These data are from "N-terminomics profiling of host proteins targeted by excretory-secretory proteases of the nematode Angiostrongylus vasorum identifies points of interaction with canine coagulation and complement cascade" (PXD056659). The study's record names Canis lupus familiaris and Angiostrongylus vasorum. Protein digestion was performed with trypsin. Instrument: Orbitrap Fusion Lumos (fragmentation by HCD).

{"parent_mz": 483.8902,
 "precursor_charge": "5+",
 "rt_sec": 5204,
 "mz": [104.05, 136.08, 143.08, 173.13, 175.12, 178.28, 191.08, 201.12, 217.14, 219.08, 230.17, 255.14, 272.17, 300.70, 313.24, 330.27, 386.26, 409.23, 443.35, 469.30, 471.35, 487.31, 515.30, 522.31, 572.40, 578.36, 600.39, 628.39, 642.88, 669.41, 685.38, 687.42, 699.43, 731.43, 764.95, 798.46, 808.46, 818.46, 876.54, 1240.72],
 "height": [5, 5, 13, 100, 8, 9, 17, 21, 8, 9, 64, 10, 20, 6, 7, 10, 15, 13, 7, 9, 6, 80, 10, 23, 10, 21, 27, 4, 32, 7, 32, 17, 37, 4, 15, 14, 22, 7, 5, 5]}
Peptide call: SIEK(+229.16)ISMLEK(+229.16)IYIHPR
Reliability: high, 99%
Close rivals: none
Mods: a TMT 6/10/11-plex tag on K4 and a TMT 6/10/11-plex tag on K10
Precursor mass error: +0.9 ppm
Cleavages seen: 13 of 15
Observed mass: 2414.415 Da
Stretches of unproven order: S1-I2, E3-K4
Assigned peaks:
* 104.05 = M immonium
* 136.08 = Y immonium
* 173.13 = a2
* 175.12 = y1
* 191.08 = internal SM-CO
* 201.12 = b2
* 219.08 = internal SM
* 230.17 = whole tag
* 255.14 = y2-NH3
* 272.17 = y2
* 409.23 = y3
* 443.35 = internal K(+229.16)I-CO
* 469.30 = internal EK(+229.16)-H2O
* 471.35 = internal K(+229.16)I
* 487.31 = internal EK(+229.16)
* 522.31 = y4
* 578.36 = y7 2+
* 600.39 = internal IEK(+229.16)
* 642.88 = y8 2+
* 669.41 = b4-H2O
* 685.38 = y5
* 687.42 = b4
* 699.43 = y9 2+
* 731.43 = internal MLEK(+229.16)
* 764.95 = y10 2+
* 798.46 = y6
* 808.46 = y11 2+